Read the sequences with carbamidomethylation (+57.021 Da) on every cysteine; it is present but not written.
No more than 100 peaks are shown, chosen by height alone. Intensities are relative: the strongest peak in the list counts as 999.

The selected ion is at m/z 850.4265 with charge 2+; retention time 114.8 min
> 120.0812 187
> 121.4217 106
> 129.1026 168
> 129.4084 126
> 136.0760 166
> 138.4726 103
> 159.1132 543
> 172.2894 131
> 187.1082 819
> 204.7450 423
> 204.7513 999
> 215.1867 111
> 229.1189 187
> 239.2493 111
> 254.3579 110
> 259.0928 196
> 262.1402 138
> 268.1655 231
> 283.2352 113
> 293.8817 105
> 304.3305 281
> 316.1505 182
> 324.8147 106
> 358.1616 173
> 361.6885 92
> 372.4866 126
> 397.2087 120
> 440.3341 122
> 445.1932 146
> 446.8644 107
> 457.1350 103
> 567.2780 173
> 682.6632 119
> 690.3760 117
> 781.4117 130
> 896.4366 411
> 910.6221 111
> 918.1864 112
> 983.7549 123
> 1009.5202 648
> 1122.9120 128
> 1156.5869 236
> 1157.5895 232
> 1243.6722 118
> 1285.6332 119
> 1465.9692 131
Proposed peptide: VSVEEFIDTLSAFDK
Match probability: 99%
Theoretical neutral mass: 1698.8352 Da | Intensity explained: 53% | Cleavages seen: 8 of 14 | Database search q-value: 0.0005
Ions assigned:
187.1082  b(2)
1009.5202  y(9)
159.1132  a(2)
896.4366  y(8)
1156.5869  y(10)
1157.5895  y(10) isotope
268.1655  b(3)-H2O
259.0928  internal-EE
229.1189  internal-VE
120.0812  imm. F
316.1505  internal-SVE
358.1616  internal-VEE
567.2780  y(5)
129.1026  y(1)-H2O
445.1932  internal-SVEE
262.1402  y(2)
781.4117  y(7)
397.2087  b(4)-H2O
1285.6332  y(11)

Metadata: Protease: trypsin. Measurements were performed with Q Exactive as the instrument.